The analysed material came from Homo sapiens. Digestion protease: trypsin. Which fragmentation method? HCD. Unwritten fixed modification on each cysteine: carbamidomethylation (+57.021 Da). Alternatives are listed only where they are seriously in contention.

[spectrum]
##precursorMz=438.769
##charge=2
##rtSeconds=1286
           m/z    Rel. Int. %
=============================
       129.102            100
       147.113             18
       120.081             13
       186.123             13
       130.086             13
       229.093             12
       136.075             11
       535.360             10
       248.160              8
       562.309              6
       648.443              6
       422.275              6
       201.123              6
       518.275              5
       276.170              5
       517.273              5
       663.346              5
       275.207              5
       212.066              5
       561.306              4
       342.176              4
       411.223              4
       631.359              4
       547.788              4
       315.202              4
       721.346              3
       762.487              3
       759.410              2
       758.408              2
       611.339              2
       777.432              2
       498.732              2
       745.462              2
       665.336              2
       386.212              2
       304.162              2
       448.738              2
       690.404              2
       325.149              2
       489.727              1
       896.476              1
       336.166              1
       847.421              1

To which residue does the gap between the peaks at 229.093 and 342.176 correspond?
The difference is 113.083, which corresponds to leucine or isoleucine (L/I), residue mass 113.084.

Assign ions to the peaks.
y1 +K at 147.113 | y2 +K at 275.207 | y3 +F at 422.275 | y4 +L at 535.360 | y5 +I at 648.443 | y6 +N at 762.487 | b2 +NN at 229.093 | b3 +I at 342.176 | y1-H2O at 129.102 | y1-NH3 at 130.086 | y6-NH3 at 745.462 | b2-NH3 at 212.066 | b3-NH3 at 325.149 | Imm-F at 120.081

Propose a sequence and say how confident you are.
NNILFKK
Confidence: 0.99

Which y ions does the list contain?
y1, y2, y3, y4, y5 and y6.